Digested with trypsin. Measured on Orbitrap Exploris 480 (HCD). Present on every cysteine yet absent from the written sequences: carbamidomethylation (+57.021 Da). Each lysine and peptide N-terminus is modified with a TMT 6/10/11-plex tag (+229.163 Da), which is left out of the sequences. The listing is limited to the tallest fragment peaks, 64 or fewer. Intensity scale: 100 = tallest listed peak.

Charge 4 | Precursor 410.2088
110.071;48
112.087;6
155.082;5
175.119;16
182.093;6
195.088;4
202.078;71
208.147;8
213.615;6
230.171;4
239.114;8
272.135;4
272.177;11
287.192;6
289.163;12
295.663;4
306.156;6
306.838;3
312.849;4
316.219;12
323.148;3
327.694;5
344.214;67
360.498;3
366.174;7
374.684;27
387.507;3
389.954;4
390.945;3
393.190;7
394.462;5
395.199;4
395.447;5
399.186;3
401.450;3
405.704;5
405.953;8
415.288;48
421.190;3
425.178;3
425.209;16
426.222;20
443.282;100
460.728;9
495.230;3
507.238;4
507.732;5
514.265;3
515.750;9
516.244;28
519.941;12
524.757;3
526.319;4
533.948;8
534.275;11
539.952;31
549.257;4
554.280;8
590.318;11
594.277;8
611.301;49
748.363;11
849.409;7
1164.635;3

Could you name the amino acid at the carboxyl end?
Arginine [R].

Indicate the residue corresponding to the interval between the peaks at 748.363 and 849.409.
The gap is 101.046, which matches threonine (T), residue mass 101.048.

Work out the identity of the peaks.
{"y1": 175.119, "y2": 289.163, "y3": 426.222, "y3^2": 213.615, "y4": 554.280, "y5": 611.301, "y5^2": 306.156, "y6": 748.363, "y6^2": 374.684, "y7": 849.409, "y7^2": 425.209, "y8^2": 460.728, "y9^2": 524.757, "y10^3": 399.186, "b1": 287.192, "b2": 344.214, "b3": 443.282, "b4": 590.318, "b8^2": 514.265, "y2-NH3": 272.135, "y5-NH3": 594.277, "y6-NH3^2": 366.174, "y9-H2O^2": 515.750, "y9-NH3^2": 516.244, "b4-CH4SO": 526.319, "a2": 316.219, "a3": 415.288, "p-H2O^4": 405.704, "p-NH3^4": 405.953, "HG internal": 195.088, "TH internal": 239.114, "HGQ internal": 323.148, "immonium H": 110.071, "immonium R-NH3": 112.087, "cleaved tag": 230.171}

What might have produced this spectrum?
- GGVM(ox)QATHGQHNR (confident)

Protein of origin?
Large ribosomal subunit protein uL3 (rplC, A0A1Z3W7B3, Chryseobacterium indologenes), residues 128 to 140 (not unique: other genes encoding it, 1).

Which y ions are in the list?
y1, y2, y3, y4, y5, y6, y7, y8, y9 and y10.